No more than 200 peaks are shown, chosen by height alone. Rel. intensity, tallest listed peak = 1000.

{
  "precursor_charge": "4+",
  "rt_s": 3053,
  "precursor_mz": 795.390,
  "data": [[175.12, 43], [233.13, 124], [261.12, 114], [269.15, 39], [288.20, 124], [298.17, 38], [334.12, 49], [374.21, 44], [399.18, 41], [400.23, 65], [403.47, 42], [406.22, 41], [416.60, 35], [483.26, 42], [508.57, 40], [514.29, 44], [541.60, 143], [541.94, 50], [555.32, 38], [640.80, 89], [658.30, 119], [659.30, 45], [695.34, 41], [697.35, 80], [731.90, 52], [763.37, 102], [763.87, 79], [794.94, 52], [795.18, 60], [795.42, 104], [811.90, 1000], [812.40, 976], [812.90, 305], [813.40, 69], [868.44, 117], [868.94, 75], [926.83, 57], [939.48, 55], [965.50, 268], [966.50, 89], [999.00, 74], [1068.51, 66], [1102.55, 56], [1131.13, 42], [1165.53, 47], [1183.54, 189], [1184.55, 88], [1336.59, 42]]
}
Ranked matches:
  VPVSDAQLEEDPYLPPYYHPGPEAPEIR | 90%
PTMs: none; Chemical formula: C146H212N34O46; Calculated mass: 3177.5295 Da; Intensity explained: 81%; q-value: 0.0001; Protein match: Pyruvate dehydrogenase E1 component (aceE, A0R0B0); Measured neutral mass: 3177.531 Da; Stretches of unproven order: V1-Q7, L8-E9, P12-L14, P16-Y18, P22-A24, P25-E26
Annotated peaks: 175.12 -> y1, 288.20 -> y2, 514.29 -> y4, 406.22 -> y7++, 868.44 -> y8, 965.50 -> y9, 483.26 -> y9++, 1102.55 -> y10, 763.37 -> y13++, 811.90 -> y14++, 541.60 -> y14+++, 697.35 -> b7, 939.48 -> b9, 1068.51 -> b10, 1183.54 -> b11, 1165.53 -> b11-H2O, 233.13 -> internal PY-CO, 261.12 -> internal PY, 374.21 -> internal PYL, 399.18 -> internal PVSD, 658.30 -> internal PPYYH, 541.94 -> y14+++ isotope, 659.30 -> internal PPYYH isotope, 763.87 -> y13++ isotope, 812.40 -> y14++ isotope, 812.90 -> y14++ 2nd isotope, 813.40 -> y14++ 3rd isotope, 966.50 -> y9 isotope, 1184.55 -> b11 isotope

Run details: Species sampled: Mycolicibacterium smegmatis. Sample details: material: cells; genotype: ApeB-FLAG; treatment: anhydrotetracycline induction; dose: 10 ng/mL anhydrotetracycline; time: stationary phase (24 h); medium: Middlebrook 7H9 with 0.2% glycerol and 0.05% Tween 80; extract: anti-FLAG immunoprecipitation eluate. The enzyme used for digestion was trypsin. Which instrument and fragmentation? Orbitrap Fusion Lumos and HCD.